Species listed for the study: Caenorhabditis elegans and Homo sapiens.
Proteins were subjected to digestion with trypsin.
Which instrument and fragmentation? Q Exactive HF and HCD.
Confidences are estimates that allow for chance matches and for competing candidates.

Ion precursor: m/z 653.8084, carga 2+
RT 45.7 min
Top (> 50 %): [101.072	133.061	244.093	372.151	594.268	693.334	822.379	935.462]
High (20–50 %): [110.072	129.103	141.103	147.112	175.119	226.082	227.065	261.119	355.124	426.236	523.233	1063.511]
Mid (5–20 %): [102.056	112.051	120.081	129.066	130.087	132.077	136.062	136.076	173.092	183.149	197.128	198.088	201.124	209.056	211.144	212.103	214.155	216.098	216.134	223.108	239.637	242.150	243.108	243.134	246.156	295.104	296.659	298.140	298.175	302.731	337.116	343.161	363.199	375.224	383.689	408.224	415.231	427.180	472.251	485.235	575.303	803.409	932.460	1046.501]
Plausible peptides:
1. DQQLEVAC(cam)STR | 99%
Formula: C51H87N17O21S; Monoisotopic mass: 1305.5983 Da; Matched intensity: 53%; Cleavages seen: 8 of 10; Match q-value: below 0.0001; From protein: FErroChelatase-Like (fecl-1, G5EBW5); Location: 354-364; Neutral mass: 1305.602 Da
Labelled peaks: immonium Q (101.072); immonium E (102.056); y_1 (175.119); internal-QL-CO (214.155); a_2 (216.098); b_2-H2O (226.082); b_2-NH3 (227.065); internal-QL (242.150); internal-LE (243.134); b_2 (244.093); b_3-NH3 (355.124); y_3 (363.199); b_3 (372.151); b_4 (485.235); y_4 (523.233); y_5 (594.268); y_6 (693.334); y_7 (822.379); y_8 (935.462); y_9-NH3 (1046.501); y_9 (1063.511)